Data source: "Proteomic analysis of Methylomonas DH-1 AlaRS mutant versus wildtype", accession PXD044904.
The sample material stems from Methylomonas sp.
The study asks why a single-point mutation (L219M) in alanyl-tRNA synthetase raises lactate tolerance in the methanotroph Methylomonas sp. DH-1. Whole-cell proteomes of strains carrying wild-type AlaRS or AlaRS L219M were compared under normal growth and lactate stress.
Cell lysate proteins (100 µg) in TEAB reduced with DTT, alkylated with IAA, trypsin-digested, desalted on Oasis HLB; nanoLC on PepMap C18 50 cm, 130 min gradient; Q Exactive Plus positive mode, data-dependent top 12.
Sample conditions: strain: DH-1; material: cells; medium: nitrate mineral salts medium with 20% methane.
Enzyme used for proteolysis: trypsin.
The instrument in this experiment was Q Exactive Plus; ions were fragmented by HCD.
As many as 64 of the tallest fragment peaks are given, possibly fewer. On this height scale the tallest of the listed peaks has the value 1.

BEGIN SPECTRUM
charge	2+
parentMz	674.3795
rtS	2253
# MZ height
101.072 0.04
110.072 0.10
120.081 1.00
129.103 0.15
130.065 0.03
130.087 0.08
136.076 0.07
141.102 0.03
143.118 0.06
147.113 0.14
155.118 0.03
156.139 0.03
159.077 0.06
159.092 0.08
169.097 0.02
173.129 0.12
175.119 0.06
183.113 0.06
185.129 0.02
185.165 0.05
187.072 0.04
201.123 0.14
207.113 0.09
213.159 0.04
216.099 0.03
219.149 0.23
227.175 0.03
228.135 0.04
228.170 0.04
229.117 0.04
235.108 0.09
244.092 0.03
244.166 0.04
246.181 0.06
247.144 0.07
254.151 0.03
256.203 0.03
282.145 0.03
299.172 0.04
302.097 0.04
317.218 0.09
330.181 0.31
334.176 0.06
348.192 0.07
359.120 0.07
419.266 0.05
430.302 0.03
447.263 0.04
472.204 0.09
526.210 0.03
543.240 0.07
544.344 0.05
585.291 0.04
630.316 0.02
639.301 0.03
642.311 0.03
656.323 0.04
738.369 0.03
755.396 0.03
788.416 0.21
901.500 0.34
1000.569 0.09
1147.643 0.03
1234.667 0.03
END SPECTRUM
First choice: LSFVLDENLAVK
Probability correct: 65%
Next best: ISFVLDENLAVK, probability 35%
Leucine and isoleucine cannot be told apart here.
What each peak is for the first candidate:
120.081,F immonium
129.103,y1-H2O
130.087,y1-NH3
147.113,y1
173.129,a2
183.113,b2-H2O
185.129,internal-LA
185.165,internal-VL-CO
201.123,b2
207.113,internal-SF-CO
213.159,internal-VL
216.099,internal-EN-CO
219.149,internal-FV-CO
228.135,internal-NL
228.170,y2-H2O
229.117,internal-LD
235.108,internal-SF
244.092,internal-EN
246.181,y2
247.144,internal-FV
299.172,internal-NLA
317.218,y3
330.181,b3-H2O
334.176,internal-SFV
348.192,b3
359.120,internal-DEN
419.266,a4
430.302,y4
447.263,b4
472.204,internal-LDEN
544.344,y5
788.416,y7
901.500,y8
1000.569,y9
1147.643,y10
1234.667,y11